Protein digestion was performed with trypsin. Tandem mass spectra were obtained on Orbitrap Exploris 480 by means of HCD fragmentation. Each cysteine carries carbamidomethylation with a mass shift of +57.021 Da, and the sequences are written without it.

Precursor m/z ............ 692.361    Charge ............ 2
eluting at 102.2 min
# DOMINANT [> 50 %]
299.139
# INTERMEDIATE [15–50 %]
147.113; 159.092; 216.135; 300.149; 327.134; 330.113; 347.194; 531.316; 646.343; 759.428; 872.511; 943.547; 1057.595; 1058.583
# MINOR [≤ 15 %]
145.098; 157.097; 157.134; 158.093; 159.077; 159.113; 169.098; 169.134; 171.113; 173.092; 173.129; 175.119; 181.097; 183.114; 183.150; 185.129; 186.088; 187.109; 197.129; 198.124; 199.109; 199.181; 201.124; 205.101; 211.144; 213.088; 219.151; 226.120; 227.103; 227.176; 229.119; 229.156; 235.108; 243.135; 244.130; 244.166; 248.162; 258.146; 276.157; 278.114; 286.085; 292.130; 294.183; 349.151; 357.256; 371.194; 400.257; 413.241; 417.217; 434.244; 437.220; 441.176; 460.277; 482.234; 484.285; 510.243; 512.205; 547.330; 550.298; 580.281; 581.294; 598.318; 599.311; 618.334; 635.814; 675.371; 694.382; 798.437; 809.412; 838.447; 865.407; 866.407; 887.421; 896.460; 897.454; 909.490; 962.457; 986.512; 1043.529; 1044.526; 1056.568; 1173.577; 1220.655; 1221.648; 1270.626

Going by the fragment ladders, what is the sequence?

The precursor is at m/z 692.361, its charge is 2+, and its neutral mass is 1382.707 Da.

y series (read from the C-terminus; start 19.018, water plus a proton):
y1 147.113: +128.095 = K
y2 276.157: +129.044 = E
y3 347.194: +71.037 = A
y4 460.277: +113.083 = L/I
y5 531.316: +71.039 = A
y6 646.343: +115.027 = D
y7 759.428: +113.085 = L/I
y8 872.511: +113.083 = L/I
y9 943.547: +71.036 = A
y10 1057.595: +114.048 = N
y11 1220.655: +163.060 = Y
What is left from the last y ion to MH+: 163.06 = Y

b series read N-terminus first; origin at a proton (1.007):
b2 327.134: +326.127 = a mass that would fit Y + Y
b3 441.176: +114.042 = N

The peptide that matches is YYNALLDALAEK, with a calculated mass of 1382.708 Da. The masses do not tell L from I, so that choice is not read from the ladders.

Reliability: confident, 99%
Peak annotations: 147.113 (y1) | 276.157 (y2) | 347.194 (y3) | 460.277 (y4) | 531.316 (y5) | 646.343 (y6) | 759.428 (y7) | 872.511 (y8) | 943.547 (y9) | 1057.595 (y10) | 1220.655 (y11) | 327.134 (b2) | 441.176 (b3) | 258.146 (y2-H2O) | 299.139 (a2) | 349.151 (YNA internal) | 371.194 (DALA internal) | 413.241 (ALLD internal) | 1221.648 (y11 iso1)